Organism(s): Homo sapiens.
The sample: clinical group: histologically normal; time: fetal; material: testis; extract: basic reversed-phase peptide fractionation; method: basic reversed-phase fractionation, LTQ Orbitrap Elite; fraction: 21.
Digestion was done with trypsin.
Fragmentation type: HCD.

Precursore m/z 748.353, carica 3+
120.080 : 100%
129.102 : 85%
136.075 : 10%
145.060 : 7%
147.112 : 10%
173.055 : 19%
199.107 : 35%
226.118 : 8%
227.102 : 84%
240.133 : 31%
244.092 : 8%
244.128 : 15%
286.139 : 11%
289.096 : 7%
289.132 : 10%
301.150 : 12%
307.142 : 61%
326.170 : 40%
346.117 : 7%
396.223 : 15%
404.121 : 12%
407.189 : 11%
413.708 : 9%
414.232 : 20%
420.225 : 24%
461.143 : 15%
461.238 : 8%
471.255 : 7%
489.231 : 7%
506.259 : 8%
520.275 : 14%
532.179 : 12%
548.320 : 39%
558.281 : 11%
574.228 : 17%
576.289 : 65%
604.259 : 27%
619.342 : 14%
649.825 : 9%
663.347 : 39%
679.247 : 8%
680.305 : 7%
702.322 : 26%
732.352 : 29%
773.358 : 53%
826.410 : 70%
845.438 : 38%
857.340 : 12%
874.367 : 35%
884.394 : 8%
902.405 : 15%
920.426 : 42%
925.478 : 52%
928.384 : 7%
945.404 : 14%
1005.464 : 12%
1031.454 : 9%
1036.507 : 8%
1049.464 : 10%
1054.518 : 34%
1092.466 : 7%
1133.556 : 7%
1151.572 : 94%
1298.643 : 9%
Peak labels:
147.112  y1
307.142  y2
420.225  y3
548.320  y4
663.347  y5
826.410  y6
413.708  y6^2
925.478  y7
1054.518  y8
1151.572  y9
576.289  y9^2
1298.643  y10
649.825  y10^2
173.055  b1
301.150  b2
414.232  b3
471.255  b4
874.367  b7
945.404  b8
1092.466  b9
129.102  y1-H2O
289.132  y2-H2O
1036.507  y8-H2O
1133.556  y9-H2O
396.223  b3-H2O
199.107  b3-NH3^2
857.340  b7-NH3
928.384  b8-NH3
145.060  a1
227.102  int. PE
244.092  int. QD
244.128  int. DK
289.096  int. C[Carbamidomethyl]Q
326.170  int. PEV
346.117  int. GC[Carbamidomethyl]Q
404.121  int. C[Carbamidomethyl]QD
407.189  int. YDK
461.143  int. GC[Carbamidomethyl]QD
489.231  int. PEVY
506.259  int. VYDK
520.275  int. YDKI
604.259  int. PEVYD
732.352  int. PEVYDK
120.080  imm F
136.075  imm Y
Likeliest peptide: [Carbamyl]-EKLGC[Carbamidomethyl]QDAFPEVYDKIC[Carbamidomethyl]K [almost certain, 99%]
Mods: carbamylation on the N-terminus, carbamidomethylation on C5 and carbamidomethylation on C17; Explained intensity: 78%; Protein: Delta(24)-sterol reductase (DHCR24, Q15392); Position in protein: 495-512; Residues whose order the peaks leave open: C5-D7